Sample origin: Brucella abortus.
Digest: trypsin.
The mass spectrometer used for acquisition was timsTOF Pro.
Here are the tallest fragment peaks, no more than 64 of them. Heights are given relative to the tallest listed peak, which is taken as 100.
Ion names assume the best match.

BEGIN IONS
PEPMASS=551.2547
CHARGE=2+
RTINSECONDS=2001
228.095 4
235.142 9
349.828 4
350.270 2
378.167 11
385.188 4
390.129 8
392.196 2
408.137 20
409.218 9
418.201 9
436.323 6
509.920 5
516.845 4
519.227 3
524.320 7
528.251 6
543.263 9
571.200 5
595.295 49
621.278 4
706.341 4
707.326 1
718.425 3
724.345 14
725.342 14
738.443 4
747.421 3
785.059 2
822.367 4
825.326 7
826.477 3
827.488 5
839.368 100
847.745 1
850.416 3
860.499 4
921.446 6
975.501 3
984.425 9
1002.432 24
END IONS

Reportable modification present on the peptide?
No, none.

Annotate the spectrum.
409.218 y3 +SFR, 595.295 y4 +W, 724.345 y5 +E, 839.368 y6 +D, 1002.432 y7 +Y, 378.167 b3 +VYD, 392.196 y3-NH3, 706.341 y5-H2O, 707.326 y5-NH3, 984.425 y7-H2O, 235.142 a2, 390.129 internal YDE-H2O, 408.137 internal YDE

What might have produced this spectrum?
VYDEWSFR, probability 99%

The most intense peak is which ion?
At m/z 839.368 the ion is y6, which denotes the last 6 residues (DEWSFR), charge 1+.